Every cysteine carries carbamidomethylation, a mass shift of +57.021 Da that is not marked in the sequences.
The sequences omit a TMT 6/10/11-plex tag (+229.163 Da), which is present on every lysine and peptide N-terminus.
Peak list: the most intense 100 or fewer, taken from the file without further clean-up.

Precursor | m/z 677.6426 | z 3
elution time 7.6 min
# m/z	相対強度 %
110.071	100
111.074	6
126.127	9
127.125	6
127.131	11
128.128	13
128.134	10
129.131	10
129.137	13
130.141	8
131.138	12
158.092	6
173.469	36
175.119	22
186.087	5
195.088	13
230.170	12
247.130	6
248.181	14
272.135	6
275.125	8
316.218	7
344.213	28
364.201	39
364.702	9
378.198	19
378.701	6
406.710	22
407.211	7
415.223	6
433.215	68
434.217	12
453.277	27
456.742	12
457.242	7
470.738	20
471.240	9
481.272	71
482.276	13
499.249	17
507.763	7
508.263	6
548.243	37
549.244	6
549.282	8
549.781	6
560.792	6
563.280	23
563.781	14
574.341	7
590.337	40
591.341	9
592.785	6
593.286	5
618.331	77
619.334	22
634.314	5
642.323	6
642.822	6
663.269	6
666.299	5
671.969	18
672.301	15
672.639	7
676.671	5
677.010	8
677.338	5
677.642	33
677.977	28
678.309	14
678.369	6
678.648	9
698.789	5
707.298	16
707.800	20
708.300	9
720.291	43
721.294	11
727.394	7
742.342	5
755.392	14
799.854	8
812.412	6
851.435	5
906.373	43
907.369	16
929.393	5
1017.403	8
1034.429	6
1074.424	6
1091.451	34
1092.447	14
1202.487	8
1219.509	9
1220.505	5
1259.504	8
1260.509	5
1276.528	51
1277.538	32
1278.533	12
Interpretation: NHHHGQGQWGDDGSNR
How sure: 99%
Modifications: only the fixed ones
Molecular formula: C80[13C]4H120N31[15N]O28
Mass error: +0.3 ppm
Source protein: von willebrand factor (VWF) type A domain-containing protein (CTHT_0026150, G0S6B4)
Residues: 467-482
Species: Chaetomium thermophilum
Identified fragments:
- 110.071: imm H
- 111.074: imm H 13C
- 126.127: tag reporter
- 127.125: tag reporter
- 127.131: tag reporter
- 128.128: tag reporter
- 128.134: tag reporter
- 129.131: tag reporter
- 129.137: tag reporter
- 130.141: tag reporter
- 131.138: tag reporter
- 158.092: y1-NH3
- 175.119: y1
- 186.087: internal GQ
- 195.088: internal HG
- 230.170: tag ion
- 247.130: internal HH-CO
- 272.135: y2-NH3
- 275.125: internal HH
- 316.218: a1
- 344.213: b1
- 378.198: b4 2+
- 378.701: b4 2+ 13C
- 406.710: b5 2+
- 407.211: b5 2+ 13C
- 433.215: y4
- 434.217: y4 13C
- 453.277: a2
- 470.738: b6 2+
- 471.240: b6 2+ 13C
- 481.272: b2
- 482.276: b2 13C
- 499.249: b7 2+
- 548.243: y5
- 549.244: y5 13C
- 563.280: b8 2+
- 563.781: b8 2+ 13C
- 590.337: a3
- 591.341: a3 13C
- 618.331: b3
- 619.334: b3 13C
- 663.269: y6
- 671.969: precursor-NH3 3+
- 672.301: precursor-NH3 3+ 13C
- 672.639: precursor-NH3 3+ 13C2
- 677.642: precursor 3+
- 677.977: precursor 3+ 13C
- 678.309: precursor 3+ 13C2
- 678.648: precursor 3+ 13C3
- 698.789: y13-NH3 2+
- 707.298: y13 2+
- 707.800: y13 2+ 13C
- 708.300: y13 2+ 13C2
- 720.291: y7
- 721.294: y7 13C
- 727.394: a4
- 742.342: b11 2+
- 755.392: b4
- 799.854: b12 2+
- 812.412: b5
- 906.373: y8
- 907.369: y8 13C
- 1017.403: y9-NH3
- 1034.429: y9
- 1074.424: y10-NH3
- 1091.451: y10
- 1092.447: y10 13C
- 1202.487: y11-NH3
- 1219.509: y11
- 1220.505: y11 13C
- 1259.504: y12-NH3
- 1260.509: y12-NH3 13C
- 1276.528: y12
- 1277.538: y12 13C
- 1278.533: y12 13C2

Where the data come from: Taxon: Thermochaetoides thermophila. Conditions of this sample: strain: CGMCC 3.17990; material: mycelium; medium: CCM medium; time: 3 days growth; temperature: 30, 50 and 55 °C mixed in one TMT set; fraction: 2. Proteins were proteolysed with trypsin. MS2 spectra: HCD, acquired on Q Exactive Plus.